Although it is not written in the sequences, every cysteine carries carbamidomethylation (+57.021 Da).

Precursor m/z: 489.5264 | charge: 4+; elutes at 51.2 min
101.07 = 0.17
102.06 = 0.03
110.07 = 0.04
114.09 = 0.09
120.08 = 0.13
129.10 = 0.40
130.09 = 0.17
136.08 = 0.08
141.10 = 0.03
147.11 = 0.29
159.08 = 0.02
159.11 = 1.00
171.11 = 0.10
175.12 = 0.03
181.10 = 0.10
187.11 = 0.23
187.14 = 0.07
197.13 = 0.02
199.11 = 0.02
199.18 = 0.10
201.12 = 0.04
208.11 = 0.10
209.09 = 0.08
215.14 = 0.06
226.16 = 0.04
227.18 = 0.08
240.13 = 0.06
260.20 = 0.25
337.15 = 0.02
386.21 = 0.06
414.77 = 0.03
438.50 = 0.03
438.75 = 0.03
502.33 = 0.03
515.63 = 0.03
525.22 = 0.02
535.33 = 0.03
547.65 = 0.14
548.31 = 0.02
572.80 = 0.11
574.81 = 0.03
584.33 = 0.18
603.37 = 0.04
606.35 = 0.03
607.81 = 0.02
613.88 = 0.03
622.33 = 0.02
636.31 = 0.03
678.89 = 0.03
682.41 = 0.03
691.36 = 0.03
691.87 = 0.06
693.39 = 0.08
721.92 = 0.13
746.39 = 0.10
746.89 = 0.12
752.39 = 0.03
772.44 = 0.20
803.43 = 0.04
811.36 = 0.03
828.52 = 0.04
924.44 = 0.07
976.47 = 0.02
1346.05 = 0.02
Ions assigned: 147.11 -> y1 +K, 260.20 -> y2 +I, 502.33 -> y4 +IE, 603.37 -> y5 +T, 828.52 -> y7 +PK, 414.77 -> y7²⁺, 613.88 -> y10²⁺ +ERI, 721.92 -> y12²⁺ +SE, 772.44 -> y13²⁺ +T, 547.65 -> y14³⁺ +P, 187.11 -> b2 +SV, 129.10 -> y1-H2O, 130.09 -> y1-NH3, 159.11 -> a2, 171.11 -> PT-CO internal, 181.10 -> PT-H2O internal, 187.14 -> TI-CO internal, 199.11 -> PT internal, 215.14 -> TI internal, 226.16 -> PK internal, 101.07 -> Q immonium, 102.06 -> E immonium
Best match: SVQPTSEERIPKTIEIK
Estimated probability: 0.99
Mods: none | Calculated monoisotopic mass: 1954.0735 Da | Explained intensity: 62% | From protein: Septin-9 (SEPTIN9, Q9UHD8) | Protein positions: 327-343 | Observed mass: 1954.076 Da | Order not fixed by the main ion series: S1-V2, S6-E7, E8-I10, P11-K12, I14-E15

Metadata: The sample is from Homo sapiens. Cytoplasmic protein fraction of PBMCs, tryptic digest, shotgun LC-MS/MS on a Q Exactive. Sample details: material: peripheral blood mononuclear cells; treatment: inflammatory stimulation plus dexamethasone; extract: cytoplasmic proteins. The proteins were cleaved with trypsin. Tandem mass spectra were obtained by HCD.